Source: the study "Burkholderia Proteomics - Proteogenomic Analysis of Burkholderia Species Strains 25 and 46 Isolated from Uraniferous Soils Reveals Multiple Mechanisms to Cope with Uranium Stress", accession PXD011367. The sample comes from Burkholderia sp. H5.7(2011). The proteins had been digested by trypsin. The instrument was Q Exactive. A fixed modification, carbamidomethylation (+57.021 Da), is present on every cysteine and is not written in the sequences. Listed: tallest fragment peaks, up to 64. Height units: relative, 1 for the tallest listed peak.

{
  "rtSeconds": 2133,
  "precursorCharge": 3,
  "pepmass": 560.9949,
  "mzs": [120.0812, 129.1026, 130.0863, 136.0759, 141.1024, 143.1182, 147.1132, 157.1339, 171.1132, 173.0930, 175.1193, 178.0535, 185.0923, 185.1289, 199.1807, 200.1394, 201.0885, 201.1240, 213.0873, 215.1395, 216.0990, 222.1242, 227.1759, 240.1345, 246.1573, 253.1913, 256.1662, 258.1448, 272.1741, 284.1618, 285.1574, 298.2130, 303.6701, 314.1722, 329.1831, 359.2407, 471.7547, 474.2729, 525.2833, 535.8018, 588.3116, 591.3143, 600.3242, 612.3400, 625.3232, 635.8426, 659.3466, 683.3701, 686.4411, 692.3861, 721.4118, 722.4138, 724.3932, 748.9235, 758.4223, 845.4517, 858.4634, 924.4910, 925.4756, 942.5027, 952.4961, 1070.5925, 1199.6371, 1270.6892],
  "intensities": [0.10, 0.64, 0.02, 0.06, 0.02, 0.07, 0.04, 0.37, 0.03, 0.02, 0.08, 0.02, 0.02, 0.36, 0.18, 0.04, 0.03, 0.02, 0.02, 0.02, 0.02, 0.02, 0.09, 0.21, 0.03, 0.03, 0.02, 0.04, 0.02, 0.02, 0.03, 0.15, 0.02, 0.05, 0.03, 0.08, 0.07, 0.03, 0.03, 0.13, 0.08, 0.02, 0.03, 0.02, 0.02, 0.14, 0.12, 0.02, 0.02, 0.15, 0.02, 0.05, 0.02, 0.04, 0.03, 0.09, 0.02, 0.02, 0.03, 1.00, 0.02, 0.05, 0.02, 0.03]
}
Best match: ALIIAEKPSVANDIAR, 0.99
Molecular formula: C74H129N21O23 | Intensity explained: 74% | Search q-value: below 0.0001 | Observed mass: 1679.963 Da | Stretches of unproven order: A1-L2
Matched peaks: internal-VA-28 143.1182, a2 157.1339, internal-VA 171.1132, internal-AE-28 173.0930, y1 175.1193, internal-PS 185.0923, b2 185.1289, internal-LI-28 199.1807, internal-AE 201.0885, internal-LI 227.1759, internal-EK-18 240.1345, y2 246.1573, internal-EK 258.1448, internal-PSV 284.1618, internal-VAN 285.1574, b3 298.2130, internal-IAE 314.1722, internal-AEK 329.1831, y3 359.2407, y9^2+ 471.7547, y4 474.2729, y10^2+ 535.8018, y5 588.3116, y11-18^2+ 591.3143, y11^2+ 600.3242, y12^2+ 635.8426, y6 659.3466, y13^2+ 692.3861, y14^2+ 748.9235, y7 758.4223, y8 845.4517, y9-18 924.4910, y9-17 925.4756, y9 942.5027, y10 1070.5925, y11 1199.6371, y12 1270.6892